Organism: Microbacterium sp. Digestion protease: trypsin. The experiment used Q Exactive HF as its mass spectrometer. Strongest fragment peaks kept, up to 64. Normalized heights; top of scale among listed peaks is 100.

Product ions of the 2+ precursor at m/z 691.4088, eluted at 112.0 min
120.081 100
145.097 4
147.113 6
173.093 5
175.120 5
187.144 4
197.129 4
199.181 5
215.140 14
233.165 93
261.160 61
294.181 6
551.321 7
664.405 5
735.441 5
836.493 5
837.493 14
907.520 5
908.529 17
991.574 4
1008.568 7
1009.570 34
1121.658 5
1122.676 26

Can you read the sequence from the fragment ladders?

The neutral mass of the precursor (m/z 691.4088, 2+) is 1380.803 Da.

y fragments, read from the C-terminus, starting with one water and one proton (19.018):
y1 147.113: +128.095 = K
y2 294.181: +147.068 = F
y(n) 551.321: +257.140 = a gap that may be E + K, or R + T (this step gives no order)
y(n) 664.405: +113.084 = L/I
y(n) 735.441: +71.036 = A
y(n) 836.493: +101.052 = T
y(n) 907.520: +71.027 = A
y(n) 1008.568: +101.048 = T
y(n) 1121.658: +113.090 = L/I
Mass difference, last y ion to MH+: 260.15 = a gap that may be F + L/I (this step gives no order)

Result: {260.15}LTATAL{257.140}FK, incomplete where a mass is shown. L is written for L/I.

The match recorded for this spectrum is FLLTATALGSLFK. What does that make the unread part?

260.15 Da is FL, whose residues add up to 260.152.
257.140 Da is GSL, whose residues add up to 257.138.
Whole peptide: calculated 1380.802 Da, measured 1380.803.

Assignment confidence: 0.99
Identified fragments:
y1 +K	147.11
y2 +F	294.18
y5 +GSL	551.32
y6 +L	664.41
y7 +A	735.44
y8 +T	836.49
y9 +A	907.52
y10 +T	1008.57
y11 +L	1121.66
b2 +FL	261.16
a2	233.17
int TA-CO	145.10
int TA	173.09
int LT-CO	187.14
int LT-H2O	197.13
int LT	215.14
imm F	120.08